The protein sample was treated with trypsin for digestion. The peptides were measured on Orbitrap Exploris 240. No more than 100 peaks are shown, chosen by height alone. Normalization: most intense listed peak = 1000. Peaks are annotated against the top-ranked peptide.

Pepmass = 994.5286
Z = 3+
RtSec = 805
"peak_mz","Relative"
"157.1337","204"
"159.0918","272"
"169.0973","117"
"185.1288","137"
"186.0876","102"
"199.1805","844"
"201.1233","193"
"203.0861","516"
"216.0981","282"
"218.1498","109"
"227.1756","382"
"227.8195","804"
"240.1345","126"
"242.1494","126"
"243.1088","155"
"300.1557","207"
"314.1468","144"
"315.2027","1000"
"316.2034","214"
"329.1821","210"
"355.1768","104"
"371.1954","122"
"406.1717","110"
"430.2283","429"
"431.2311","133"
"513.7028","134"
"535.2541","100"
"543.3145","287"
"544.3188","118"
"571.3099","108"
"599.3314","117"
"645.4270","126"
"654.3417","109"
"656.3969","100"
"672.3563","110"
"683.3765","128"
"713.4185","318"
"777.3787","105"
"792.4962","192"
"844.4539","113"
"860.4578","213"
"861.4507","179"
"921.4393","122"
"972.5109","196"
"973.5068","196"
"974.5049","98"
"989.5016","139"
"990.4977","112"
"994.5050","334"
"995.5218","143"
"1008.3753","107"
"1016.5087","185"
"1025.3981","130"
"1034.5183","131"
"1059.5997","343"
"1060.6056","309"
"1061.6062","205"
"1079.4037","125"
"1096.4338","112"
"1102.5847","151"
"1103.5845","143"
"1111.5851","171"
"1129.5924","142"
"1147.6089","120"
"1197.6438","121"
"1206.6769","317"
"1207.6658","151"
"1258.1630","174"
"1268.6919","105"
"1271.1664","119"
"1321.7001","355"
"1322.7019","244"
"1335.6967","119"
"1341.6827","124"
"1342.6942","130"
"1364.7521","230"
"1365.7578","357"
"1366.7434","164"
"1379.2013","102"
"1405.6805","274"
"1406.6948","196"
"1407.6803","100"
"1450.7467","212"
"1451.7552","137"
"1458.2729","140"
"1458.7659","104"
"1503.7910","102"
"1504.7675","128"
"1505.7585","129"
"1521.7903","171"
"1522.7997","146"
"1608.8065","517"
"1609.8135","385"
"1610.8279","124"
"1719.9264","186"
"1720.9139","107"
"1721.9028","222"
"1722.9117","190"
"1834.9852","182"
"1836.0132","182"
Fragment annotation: 199.18 (a2); 201.12 (y2-H2O); 216.10 (internal SGA); 227.18 (b2); 300.16 (internal GEL); 329.18 (internal LSGA); 645.43 (y6); 792.50 (y7); 861.45 (y16^2+); 1016.51 (b11-H2O); 1034.52 (b11); 1102.58 (y21-NH3^2+); 1129.59 (b12-H2O); 1147.61 (b12); 1206.68 (y11); 1321.70 (y12); 1322.70 (y12 isotope); 1450.75 (y13); 1451.76 (y13 isotope); 1503.79 (y14-H2O); 1504.77 (y14-NH3); 1505.76 (y14-NH3 isotope); 1521.79 (y14); 1522.80 (y14 isotope); 1608.81 (y15); 1609.81 (y15 isotope); 1610.83 (y15 2nd isotope); 1721.90 (y16); 1722.91 (y16 isotope); 1834.99 (y17)
Hits: {"ILSGAFTAGDTILISAEN[+0.9840]GELDFGKLKLS": "98%"}
Formula: C134H217N31O45 | Share of listed intensity explained: 34% | Bond coverage: 11 of 28 | Residues the ladder does not order: S3-T11, G19-D22, G24-S29